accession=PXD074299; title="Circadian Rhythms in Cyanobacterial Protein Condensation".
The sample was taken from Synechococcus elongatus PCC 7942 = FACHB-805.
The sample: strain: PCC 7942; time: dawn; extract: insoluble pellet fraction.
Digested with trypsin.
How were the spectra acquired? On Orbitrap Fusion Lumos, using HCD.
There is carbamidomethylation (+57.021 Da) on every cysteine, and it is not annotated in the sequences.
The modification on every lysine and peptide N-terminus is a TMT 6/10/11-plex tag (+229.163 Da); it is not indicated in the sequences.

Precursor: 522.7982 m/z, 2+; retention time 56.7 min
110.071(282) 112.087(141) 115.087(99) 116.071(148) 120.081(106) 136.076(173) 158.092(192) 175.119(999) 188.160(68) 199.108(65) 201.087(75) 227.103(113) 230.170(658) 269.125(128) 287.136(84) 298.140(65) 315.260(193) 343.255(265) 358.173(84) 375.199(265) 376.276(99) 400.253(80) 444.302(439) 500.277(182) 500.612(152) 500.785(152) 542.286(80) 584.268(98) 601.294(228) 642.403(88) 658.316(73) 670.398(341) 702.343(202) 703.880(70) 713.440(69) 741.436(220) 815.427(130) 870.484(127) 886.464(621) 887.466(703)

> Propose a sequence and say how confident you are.
LTPEAER (confident)

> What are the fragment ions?
- 112.087: immonium R-NH3
- 158.092: y1-NH3
- 175.119: y1
- 199.108: int TP
- 201.087: int EA
- 227.103: int PE
- 230.170: whole tag
- 287.136: y2-NH3
- 298.140: int PEA
- 315.260: a1
- 343.255: b1
- 358.173: y3-NH3
- 375.199: y3
- 444.302: b2
- 584.268: y5-NH3
- 601.294: y5
- 642.403: a4
- 670.398: b4
- 702.343: y6
- 713.440: a5
- 741.436: b5
- 870.484: b6

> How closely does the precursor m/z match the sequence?
Calculated m/z 522.7980 implies an error of +0.4 ppm.

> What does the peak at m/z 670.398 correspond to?
You are looking at b4 at m/z 670.398, which corresponds to the first 4 residues (LTPE), charge 1+.

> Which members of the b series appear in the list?
b1, b2, b4, b5 and b6.